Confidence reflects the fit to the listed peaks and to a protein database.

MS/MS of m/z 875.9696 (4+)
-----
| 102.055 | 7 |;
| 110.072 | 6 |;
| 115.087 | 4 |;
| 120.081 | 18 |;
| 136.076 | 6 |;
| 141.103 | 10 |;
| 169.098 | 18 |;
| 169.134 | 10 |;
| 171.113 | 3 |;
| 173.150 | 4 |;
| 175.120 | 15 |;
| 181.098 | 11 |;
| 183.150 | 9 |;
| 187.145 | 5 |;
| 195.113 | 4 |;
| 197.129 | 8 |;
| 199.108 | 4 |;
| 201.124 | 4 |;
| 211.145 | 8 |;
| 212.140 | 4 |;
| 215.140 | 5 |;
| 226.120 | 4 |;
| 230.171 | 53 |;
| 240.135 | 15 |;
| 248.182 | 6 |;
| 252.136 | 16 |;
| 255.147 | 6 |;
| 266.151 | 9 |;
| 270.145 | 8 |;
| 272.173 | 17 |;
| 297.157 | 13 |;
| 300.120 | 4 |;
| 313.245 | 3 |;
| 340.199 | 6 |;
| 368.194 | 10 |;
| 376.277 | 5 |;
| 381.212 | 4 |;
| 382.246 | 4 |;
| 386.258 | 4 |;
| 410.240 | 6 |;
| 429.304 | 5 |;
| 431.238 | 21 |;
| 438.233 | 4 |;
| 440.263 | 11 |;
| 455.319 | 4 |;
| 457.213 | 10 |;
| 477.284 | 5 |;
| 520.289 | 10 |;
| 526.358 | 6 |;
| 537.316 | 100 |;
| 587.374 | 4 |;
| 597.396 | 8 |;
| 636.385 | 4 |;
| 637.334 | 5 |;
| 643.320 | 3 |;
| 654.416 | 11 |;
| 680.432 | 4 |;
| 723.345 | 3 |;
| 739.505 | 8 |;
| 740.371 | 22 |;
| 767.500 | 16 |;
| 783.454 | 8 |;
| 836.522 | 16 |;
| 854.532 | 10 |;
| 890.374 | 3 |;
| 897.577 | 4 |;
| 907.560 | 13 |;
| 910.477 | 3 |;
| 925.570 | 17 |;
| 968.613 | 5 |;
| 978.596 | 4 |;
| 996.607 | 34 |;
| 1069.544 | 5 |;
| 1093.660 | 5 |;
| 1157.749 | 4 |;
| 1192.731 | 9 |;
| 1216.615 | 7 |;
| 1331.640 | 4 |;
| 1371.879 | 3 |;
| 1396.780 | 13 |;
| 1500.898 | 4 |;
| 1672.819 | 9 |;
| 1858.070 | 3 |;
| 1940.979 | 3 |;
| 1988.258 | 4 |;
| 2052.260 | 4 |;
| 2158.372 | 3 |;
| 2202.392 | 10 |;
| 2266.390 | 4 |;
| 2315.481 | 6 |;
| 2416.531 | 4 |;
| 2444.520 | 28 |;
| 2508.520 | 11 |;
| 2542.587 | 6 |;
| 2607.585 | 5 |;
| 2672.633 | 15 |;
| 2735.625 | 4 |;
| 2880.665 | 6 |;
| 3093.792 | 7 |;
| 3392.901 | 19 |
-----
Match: K[+229.1629]PAAGLSAAPVPTAPAAGAPLMDFGNDFVPPAPR (high)
Calculated monoisotopic mass: 3499.8489 Da | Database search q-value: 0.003 | Species: Homo sapiens | Order not shown by the fragments: K1-P2, P12-A19, P20-M22, G25-D27, P31-A32
Identified fragments: 175.120 y(1), 272.173 y(2), 440.263 y(4), 537.316 y(5), 636.385 y(6), 783.454 y(7), 1069.544 y(10), 1216.615 y(11), 1331.640 y(12), 1672.819 y(15), 455.319 b(2), 526.358 b(3), 597.396 b(4), 654.416 b(5), 767.500 b(6), 854.532 b(7), 925.570 b(8), 996.607 b(9), 1093.660 b(10), 1192.731 b(11), 255.147 y(2)-NH3, 520.289 y(5)-NH3, 836.522 b(7)-H2O, 907.560 b(8)-H2O, 978.596 b(9)-H2O, 739.505 a(6), 897.577 a(8), 968.613 a(9), 226.120 internal GAP, 240.135 internal PAA, 252.136 internal PTA-H2O, 266.151 internal PPA, 270.145 internal PTA, 297.157 internal PAAG, 368.194 internal PAAGA, 410.240 internal PAAGL, 438.233 internal PTAPA, 457.213 internal PLMD, 120.081 imm(F), 230.171 tag ion

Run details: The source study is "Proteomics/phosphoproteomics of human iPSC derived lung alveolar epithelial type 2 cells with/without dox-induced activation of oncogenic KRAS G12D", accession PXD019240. The sample was prepared from Homo sapiens. Sample conditions: strain: iPSC line with NKX2-1 GFP and SFTPC tdTomato reporters; material: iPSC-derived alveolar epithelial type 2 cells; genotype: doxycycline-inducible KRAS G12D in AAVS1; extract: whole proteome; tmt mix: doxycycline vs vehicle. Digestion protease: trypsin. Acquired on Q Exactive HF-X. Fragment m/z values are singly charged equivalents where a charge could be assigned, and as recorded otherwise.